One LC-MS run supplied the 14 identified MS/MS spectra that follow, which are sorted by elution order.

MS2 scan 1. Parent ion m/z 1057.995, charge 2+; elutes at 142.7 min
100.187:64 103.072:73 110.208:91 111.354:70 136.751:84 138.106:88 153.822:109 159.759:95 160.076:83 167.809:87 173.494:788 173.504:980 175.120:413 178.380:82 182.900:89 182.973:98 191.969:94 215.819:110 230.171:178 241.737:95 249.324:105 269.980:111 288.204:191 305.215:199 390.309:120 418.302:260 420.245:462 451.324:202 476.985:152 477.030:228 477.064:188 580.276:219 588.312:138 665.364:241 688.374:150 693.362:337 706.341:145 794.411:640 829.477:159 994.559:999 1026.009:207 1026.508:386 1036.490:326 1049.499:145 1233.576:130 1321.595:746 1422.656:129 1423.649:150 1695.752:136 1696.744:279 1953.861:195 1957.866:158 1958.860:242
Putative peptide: (+304.21)-DC(+57.02)LTPMGMTSENVAER
Estimated confidence: 90%
Also possible: none in contention
Elemental formula: C79[13C]7H144N22[15N]2O31S3
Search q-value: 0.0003
Species: Mus musculus
Ions assigned: 175.120: y1; 305.215: tag ion; 420.245: b1; 580.276: b2; 588.312: y5; 665.364: a3; 693.362: b3; 794.411: b4; 1036.490: y9; 1049.499: precursor-NH3^2; 1321.595: y12; 1422.656: y13; 1423.649: y13 13C; 1695.752: y15

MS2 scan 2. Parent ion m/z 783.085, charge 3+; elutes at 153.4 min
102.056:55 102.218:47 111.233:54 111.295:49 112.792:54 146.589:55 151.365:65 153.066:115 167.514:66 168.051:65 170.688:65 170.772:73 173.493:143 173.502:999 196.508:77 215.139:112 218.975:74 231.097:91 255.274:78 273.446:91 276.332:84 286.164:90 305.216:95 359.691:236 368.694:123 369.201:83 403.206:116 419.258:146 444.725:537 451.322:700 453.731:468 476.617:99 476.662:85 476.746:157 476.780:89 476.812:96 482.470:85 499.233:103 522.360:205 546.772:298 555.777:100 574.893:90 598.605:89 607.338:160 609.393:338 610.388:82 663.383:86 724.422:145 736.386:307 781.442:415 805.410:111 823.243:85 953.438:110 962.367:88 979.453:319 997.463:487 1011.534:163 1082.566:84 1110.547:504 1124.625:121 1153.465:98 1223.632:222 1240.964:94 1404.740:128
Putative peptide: (+304.21)-NSTEC(+57.02)TLILTEGDSAK(+304.21)
Estimated confidence: 99%
Also possible: none in contention
Elemental formula: C86[13C]14H169N21[15N]4O36S
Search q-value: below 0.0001
Species: Mus musculus
Ions assigned: 102.056: E immonium; 305.216: tag ion; 419.258: b1; 451.322: y1; 522.360: y2; 607.338: b3; 609.393: y3; 724.422: y4; 736.386: b4; 781.442: y5; 979.453: b6-H2O; 997.463: b6; 1011.534: y7; 1110.547: b7; 1124.625: y8; 1223.632: b8

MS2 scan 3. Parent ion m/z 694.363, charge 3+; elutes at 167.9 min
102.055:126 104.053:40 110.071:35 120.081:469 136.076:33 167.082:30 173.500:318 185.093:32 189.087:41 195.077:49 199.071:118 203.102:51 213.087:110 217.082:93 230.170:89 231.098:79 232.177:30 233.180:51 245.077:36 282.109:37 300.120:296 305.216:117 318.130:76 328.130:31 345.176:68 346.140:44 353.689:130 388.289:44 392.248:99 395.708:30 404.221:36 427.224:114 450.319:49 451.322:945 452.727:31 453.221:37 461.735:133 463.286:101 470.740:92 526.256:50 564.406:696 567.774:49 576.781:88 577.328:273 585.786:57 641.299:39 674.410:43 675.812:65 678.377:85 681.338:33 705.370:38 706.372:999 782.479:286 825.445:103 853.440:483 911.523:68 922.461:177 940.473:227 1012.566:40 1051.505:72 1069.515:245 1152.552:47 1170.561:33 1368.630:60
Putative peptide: (+304.21)-SANEFSETESMLK(+304.21)
Estimated confidence: 99%
Also possible: none in contention
Elemental formula: C77[13C]14H147N17[15N]4O31S
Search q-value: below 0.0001
Species: Mus musculus
Ions assigned: 102.055: E immonium; 104.053: M immonium; 120.081: F immonium; 189.087: int(SE-CO); 199.071: int(SE-H2O); 203.102: int(ET-CO); 213.087: int(ET-H2O); 217.082: int(SE); 231.098: int(ET); 300.120: int(SET-H2O); 305.216: tag ion; 318.130: int(SET); 392.248: b1; 451.322: y1; 463.286: b2; 564.406: y2; 577.328: b3; 678.377: a4; 706.372: b4; 782.479: y4; 825.445: a5; 853.440: b5; 911.523: y5; 922.461: b6-H2O; 940.473: b6; 1012.566: y6; 1051.505: b7-H2O; 1069.515: b7; 1152.552: b8-H2O; 1170.561: b8; 1368.630: b10-H2O

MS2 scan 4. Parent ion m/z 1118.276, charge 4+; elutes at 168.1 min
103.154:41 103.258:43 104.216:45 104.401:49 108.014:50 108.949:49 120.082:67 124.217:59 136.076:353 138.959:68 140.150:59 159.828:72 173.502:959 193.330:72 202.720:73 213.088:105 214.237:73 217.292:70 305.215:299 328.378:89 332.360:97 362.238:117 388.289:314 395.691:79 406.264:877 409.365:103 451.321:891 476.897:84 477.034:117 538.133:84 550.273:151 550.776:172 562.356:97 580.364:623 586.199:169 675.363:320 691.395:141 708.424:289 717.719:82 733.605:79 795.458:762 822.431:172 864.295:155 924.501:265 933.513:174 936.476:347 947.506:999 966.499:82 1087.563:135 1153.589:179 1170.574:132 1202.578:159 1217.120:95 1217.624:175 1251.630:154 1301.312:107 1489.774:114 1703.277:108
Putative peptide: (+304.21)-TPGDFNYAYQK(+304.21)PENAAGSPDEEDYDYESQEK(+304.21)
Estimated confidence: 90%
Also possible: none in contention
Elemental formula: C178[13C]21H288N40[15N]6O70
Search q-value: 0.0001
Species: Mus musculus
Ions assigned: 120.082: F immonium; 136.076: Y immonium; 213.088: int(PD); 305.215: tag ion; 406.264: b1; 451.321: y1; 562.356: y2-H2O; 580.364: y2; 586.199: int(PDEED); 675.363: b4; 691.395: y3-NH3; 708.424: y3; 795.458: y4; 822.431: b5; 924.501: y5; 936.476: b6; 947.506: b11^2; 1087.563: y6; 1170.574: b8; 1202.578: y7; 1217.120: b17^2; 1217.624: b17^2 13C; 1251.630: b18-H2O^2

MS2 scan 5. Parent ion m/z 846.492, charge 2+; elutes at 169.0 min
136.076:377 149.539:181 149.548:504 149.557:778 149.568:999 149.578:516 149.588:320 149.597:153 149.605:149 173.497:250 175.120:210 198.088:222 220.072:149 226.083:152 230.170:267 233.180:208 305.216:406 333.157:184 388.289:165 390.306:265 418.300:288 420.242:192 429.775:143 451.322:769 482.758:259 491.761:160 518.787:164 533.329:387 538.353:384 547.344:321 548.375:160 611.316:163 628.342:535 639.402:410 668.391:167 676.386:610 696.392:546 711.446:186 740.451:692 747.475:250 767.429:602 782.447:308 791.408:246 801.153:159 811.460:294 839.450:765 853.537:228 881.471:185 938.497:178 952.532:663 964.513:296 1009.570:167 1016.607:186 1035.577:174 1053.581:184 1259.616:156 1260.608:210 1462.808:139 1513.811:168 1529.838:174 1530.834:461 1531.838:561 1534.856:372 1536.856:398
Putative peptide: (+304.21)-LEEYITTSK(+304.21)
Estimated confidence: 99%
Also possible: none in contention
Elemental formula: C64[13C]14H128N12[15N]4O24
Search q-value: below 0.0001
Species: Mus musculus
Ions assigned: 136.076: Y immonium; 305.216: tag ion; 390.306: a1; 418.300: b1; 451.322: y1; 538.353: y2; 547.344: b2; 639.402: y3; 676.386: b3; 740.451: y4; 811.460: a4; 839.450: b4; 853.537: y5; 952.532: b5; 1016.607: y6; 1035.577: b6-H2O; 1053.581: b6
Looks chimeric with: (+304.21)-DLYANTVLSGGTTM(+15.99)YPGIADR [z=3] - 175.120: y1; 533.329: b2; 628.342: y6; 696.392: b3; 767.429: b4; 791.408: y7; 881.471: b5

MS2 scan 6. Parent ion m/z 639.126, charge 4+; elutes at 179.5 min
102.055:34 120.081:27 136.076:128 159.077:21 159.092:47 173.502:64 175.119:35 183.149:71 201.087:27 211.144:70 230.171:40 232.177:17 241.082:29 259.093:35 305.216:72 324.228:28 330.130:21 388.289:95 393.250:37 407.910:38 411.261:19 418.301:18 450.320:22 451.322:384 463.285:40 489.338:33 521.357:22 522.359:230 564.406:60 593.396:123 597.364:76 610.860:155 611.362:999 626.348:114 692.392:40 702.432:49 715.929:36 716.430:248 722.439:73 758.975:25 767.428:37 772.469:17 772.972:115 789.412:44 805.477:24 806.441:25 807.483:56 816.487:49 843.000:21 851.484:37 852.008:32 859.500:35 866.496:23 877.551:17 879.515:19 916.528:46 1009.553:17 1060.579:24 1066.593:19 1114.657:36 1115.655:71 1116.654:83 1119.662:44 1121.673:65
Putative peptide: (+304.21)-SAYYK(+304.21)PLLSAEEAAK(+304.21)
Estimated confidence: 99%
Also possible: none in contention
Elemental formula: C99[13C]21H192N20[15N]6O33
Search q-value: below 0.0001
Species: Mus musculus
Ions assigned: 102.055: E immonium; 136.076: Y immonium; 159.077: int(SA); 183.149: int(PL-CO); 201.087: int(AE); 211.144: int(PL); 241.082: int(EE-H2O); 259.093: int(EE); 305.216: tag ion; 324.228: int(PLL); 330.130: int(AEE); 411.261: int(PLLS); 451.322: y1; 463.285: b2; 522.359: y2; 593.396: y3; 611.362: b5^2; 626.348: b3; 716.430: b7^2; 722.439: y4; 772.972: b8^2; 789.412: b4; 807.483: b9-H2O^2; 816.487: b9^2; 843.000: b10-H2O^2; 851.484: y5; 852.008: b10^2; 916.528: b11^2; 1009.553: y7

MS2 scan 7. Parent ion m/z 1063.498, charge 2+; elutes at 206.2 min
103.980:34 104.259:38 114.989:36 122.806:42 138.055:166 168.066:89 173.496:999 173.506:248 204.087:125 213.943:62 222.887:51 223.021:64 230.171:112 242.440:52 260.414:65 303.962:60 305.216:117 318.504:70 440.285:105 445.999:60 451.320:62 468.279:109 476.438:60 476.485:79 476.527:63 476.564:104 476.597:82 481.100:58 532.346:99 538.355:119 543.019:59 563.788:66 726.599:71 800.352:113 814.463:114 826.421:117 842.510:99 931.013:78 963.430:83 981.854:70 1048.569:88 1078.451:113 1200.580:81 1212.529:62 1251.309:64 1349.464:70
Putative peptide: (+304.21)-YC(+57.02)GDYDSFFESK(+304.21)
Estimated confidence: 90%
Also possible: none in contention
Elemental formula: C84[13C]14H138N16[15N]4O30S
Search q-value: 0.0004
Species: Mus musculus
Ions assigned: 305.216: tag ion; 440.285: a1; 451.320: y1; 468.279: b1; 538.355: y2; 800.352: b4; 814.463: y4; 963.430: b5; 1048.569: y6; 1078.451: b6

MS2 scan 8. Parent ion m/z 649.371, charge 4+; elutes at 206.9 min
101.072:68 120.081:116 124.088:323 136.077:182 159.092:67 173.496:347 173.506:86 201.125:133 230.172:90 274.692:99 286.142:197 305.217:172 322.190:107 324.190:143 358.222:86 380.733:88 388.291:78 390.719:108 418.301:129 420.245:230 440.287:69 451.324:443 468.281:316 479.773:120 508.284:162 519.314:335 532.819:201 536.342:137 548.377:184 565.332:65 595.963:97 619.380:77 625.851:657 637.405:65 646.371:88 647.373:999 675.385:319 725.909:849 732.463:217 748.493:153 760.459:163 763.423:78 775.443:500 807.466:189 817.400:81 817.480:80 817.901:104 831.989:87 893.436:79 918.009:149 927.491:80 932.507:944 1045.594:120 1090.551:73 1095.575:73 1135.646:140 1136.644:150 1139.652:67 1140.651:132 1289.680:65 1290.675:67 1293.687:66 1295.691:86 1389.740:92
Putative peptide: (+304.21)-DVQIGDIVTVGEC(+57.02)RPLSK(+304.21)
Estimated confidence: 99%
Also possible: none in contention
Elemental formula: C100[13C]14H194N26[15N]4O35S
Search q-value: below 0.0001
Ions assigned: 101.072: Q immonium; 201.125: int(VT); 286.142: int(IGD); 305.217: tag ion; 420.245: b1; 451.324: y1; 519.314: b2; 532.819: y6^2; 619.380: a3; 625.851: y8^2; 647.373: b3; 675.385: y9^2; 725.909: y10^2; 732.463: a4; 748.493: y4; 760.459: b4; 775.443: y11^2; 817.480: b5; 831.989: y12^2; 918.009: y14^2; 932.507: b6; 1045.594: b7

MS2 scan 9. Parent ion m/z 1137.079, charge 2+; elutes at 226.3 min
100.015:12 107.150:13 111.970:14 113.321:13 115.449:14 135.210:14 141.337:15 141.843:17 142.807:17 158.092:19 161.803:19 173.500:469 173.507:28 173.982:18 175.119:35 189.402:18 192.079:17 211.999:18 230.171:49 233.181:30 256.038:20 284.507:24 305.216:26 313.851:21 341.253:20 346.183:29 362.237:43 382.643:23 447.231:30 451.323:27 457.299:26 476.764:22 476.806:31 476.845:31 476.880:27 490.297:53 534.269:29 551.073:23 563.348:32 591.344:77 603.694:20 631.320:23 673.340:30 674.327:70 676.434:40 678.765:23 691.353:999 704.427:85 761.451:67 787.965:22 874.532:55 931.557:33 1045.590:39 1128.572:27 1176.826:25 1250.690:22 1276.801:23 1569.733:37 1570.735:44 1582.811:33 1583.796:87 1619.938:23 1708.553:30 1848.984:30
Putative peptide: (+304.21)-GQTLGLGNTSFSDPFTGGGR
Estimated confidence: 99%
Also possible: none in contention
Elemental formula: C92[13C]7H154N26[15N]2O33
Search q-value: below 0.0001
Species: Mus musculus
Ions assigned: 158.092: y1-NH3; 175.119: y1; 305.216: tag ion; 346.183: y4; 362.237: b1; 447.231: y5; 490.297: b2; 563.348: a3; 591.344: b3; 673.340: y7-H2O; 674.327: y7-NH3; 676.434: a4; 691.353: y7; 704.427: b4; 761.451: b5; 874.532: b6; 931.557: b7; 1045.590: b8; 1128.572: precursor-NH3^2; 1569.733: y16; 1570.735: y16 13C; 1582.811: b13

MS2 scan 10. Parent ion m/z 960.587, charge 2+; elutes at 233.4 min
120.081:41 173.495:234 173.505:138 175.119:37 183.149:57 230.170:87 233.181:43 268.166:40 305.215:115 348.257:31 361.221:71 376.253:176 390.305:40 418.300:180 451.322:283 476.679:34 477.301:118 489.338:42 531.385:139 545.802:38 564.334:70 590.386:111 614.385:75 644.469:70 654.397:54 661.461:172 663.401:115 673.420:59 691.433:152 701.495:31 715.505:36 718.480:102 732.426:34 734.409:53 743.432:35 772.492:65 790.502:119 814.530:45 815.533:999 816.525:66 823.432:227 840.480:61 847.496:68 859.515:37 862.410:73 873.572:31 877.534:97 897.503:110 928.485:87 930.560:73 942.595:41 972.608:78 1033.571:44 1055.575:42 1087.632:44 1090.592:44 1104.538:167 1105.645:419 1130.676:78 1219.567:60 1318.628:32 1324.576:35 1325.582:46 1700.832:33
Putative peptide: (+304.21)-ATLTVSLDPGPLK(+304.21)
Estimated confidence: 99%
Also possible: none in contention
Elemental formula: C75[13C]14H152N16[15N]4O25
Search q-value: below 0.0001
Ions assigned: 268.166: int(GPL); 305.215: tag ion; 348.257: a1; 376.253: b1; 451.322: y1; 477.301: b2; 590.386: b3; 661.461: y3; 673.420: b4-H2O; 691.433: b4; 718.480: y4; 772.492: b5-H2O; 790.502: b5; 815.533: y5; 859.515: b6-H2O; 877.534: b6; 930.560: y6; 972.608: b7-H2O; 1087.632: b8-H2O; 1105.645: b8; 1130.676: y8

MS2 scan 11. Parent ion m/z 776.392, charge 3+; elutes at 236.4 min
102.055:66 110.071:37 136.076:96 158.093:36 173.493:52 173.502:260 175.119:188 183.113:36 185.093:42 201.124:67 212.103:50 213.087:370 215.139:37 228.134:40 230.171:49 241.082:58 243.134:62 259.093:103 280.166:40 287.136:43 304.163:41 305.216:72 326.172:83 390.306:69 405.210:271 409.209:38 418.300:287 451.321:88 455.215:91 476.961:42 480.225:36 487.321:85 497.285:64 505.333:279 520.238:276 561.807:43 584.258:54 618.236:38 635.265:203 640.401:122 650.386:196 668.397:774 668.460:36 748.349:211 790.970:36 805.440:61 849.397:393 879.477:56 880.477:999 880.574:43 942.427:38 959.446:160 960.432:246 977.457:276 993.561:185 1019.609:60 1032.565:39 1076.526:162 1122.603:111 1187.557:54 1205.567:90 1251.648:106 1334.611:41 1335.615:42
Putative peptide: (+304.21)-ISYPDLEEVQTLDDTER
Estimated confidence: 99%
Also possible: none in contention
Elemental formula: C94[13C]7H160N22[15N]2O38
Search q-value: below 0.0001
Species: Mus musculus
Ions assigned: 102.055: E immonium; 136.076: Y immonium; 158.093: y1-NH3; 175.119: y1; 185.093: int(PD-CO); 213.087: int(PD); 215.139: int(TL); 228.134: int(VQ); 241.082: int(EE-H2O); 243.134: int(LE); 259.093: int(EE); 287.136: y2-NH3; 304.163: y2; 305.216: tag ion; 326.172: int(PDL); 390.306: a1; 405.210: y3; 418.300: b1; 455.215: int(PDLE); 480.225: y8-H2O^2; 487.321: b2-H2O; 505.333: b2; 520.238: y4; 584.258: int(PDLEE); 618.236: y5-NH3; 635.265: y5; 640.401: a3; 650.386: b3-H2O; 668.397: b3; 748.349: y6; 849.397: y7; 880.477: b5; 959.446: y8-H2O; 960.432: y8-NH3; 977.457: y8; 993.561: b6; 1076.526: y9; 1122.603: b7; 1187.557: y10-H2O; 1205.567: y10; 1251.648: b8; 1334.611: y11; 1335.615: y11 13C

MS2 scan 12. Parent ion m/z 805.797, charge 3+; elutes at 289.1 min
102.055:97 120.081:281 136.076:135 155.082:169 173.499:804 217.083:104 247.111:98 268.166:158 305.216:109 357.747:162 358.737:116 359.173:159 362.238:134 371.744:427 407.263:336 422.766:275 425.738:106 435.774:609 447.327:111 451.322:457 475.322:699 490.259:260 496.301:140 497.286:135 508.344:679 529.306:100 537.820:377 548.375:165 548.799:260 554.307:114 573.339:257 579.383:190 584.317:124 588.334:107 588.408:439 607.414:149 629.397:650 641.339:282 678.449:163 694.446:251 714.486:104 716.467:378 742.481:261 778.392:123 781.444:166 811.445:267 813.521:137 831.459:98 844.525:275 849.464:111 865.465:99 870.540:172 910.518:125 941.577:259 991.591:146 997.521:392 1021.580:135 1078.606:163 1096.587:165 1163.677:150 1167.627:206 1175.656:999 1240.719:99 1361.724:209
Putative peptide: (+304.21)-GLPGIAGALGEPGPLGISGPPGAR
Estimated confidence: 99%
Also possible: none in contention
Elemental formula: C102[13C]7H180N28[15N]2O31
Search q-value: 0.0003
Species: Mus musculus
Ions assigned: 102.055: E immonium; 268.166: int(LPG); 305.216: tag ion; 362.238: b1; 447.327: a2; 475.322: b2; 497.286: y5; 554.307: y6; 588.334: y13^2; 629.397: b4; 641.339: y7; 714.486: a5; 742.481: b5; 811.445: y9; 813.521: b6; 870.540: b7; 941.577: b8; 1021.580: y11; 1078.606: y12; 1175.656: y13; 1240.719: b11; 1361.724: y15
Looks chimeric with: (+304.21)-AYLESEVAISEELVQK(+304.21) [z=3] - 451.322: y1; 579.383: y2; 678.449: y3; 781.444: b4; 997.521: b6; 1096.587: b7; 1167.627: b8

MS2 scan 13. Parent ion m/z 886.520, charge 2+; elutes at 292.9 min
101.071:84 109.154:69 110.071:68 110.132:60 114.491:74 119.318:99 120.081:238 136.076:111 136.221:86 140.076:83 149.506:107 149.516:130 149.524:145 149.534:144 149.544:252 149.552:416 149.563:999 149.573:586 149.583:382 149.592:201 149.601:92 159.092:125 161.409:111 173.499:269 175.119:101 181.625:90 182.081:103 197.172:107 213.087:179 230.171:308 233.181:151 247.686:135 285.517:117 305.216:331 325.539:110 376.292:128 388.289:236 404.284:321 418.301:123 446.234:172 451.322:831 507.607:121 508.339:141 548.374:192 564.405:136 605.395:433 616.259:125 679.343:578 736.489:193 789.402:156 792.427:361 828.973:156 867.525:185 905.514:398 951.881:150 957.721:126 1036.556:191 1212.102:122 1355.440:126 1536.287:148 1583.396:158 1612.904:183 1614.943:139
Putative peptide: (+304.21)-VC(+57.02)DLIMTAIK(+304.21)
Estimated confidence: 99%
Also possible: none in contention
Elemental formula: C66[13C]14H140N14[15N]4O21S2
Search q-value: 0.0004
Species: Mus musculus
Ions assigned: 305.216: tag ion; 376.292: a1; 404.284: b1; 451.322: y1; 564.405: y2; 679.343: b3; 736.489: y4; 792.427: b4; 867.525: y5; 905.514: b5; 1036.556: b6

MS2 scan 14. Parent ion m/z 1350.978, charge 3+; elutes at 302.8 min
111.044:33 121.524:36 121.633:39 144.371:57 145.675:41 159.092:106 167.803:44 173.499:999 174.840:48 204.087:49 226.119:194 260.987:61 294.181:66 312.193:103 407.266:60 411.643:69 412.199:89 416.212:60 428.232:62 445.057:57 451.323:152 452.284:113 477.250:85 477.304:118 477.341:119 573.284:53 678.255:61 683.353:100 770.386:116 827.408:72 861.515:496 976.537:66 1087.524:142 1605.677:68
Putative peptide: (+304.21)-FC(+57.02)ASGPYGGEDC(+57.02)PQWMVPITISTSEDPNQAK(+304.21)
Estimated confidence: 90%
Also possible: none in contention
Elemental formula: C164[13C]14H270N40[15N]4O57S3
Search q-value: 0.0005
Species: Mus musculus
Ions assigned: 159.092: W immonium; 294.181: int(PIT-H2O); 312.193: int(PIT); 412.199: int(PQW); 451.323: y1; 452.284: b1; 683.353: b3; 770.386: b4; 827.408: b5; 861.515: y5; 976.537: y6; 1087.524: b7; 1605.677: b12

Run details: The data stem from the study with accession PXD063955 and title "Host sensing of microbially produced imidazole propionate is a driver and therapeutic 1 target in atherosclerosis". Sample organism: Mus musculus. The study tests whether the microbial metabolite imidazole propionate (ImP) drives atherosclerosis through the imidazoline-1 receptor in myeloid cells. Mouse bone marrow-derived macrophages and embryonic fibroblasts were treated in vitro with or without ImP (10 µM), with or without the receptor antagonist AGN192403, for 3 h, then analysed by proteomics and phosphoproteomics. The sample was digested using trypsin. Data were collected with HCD fragmentation on Orbitrap Fusion.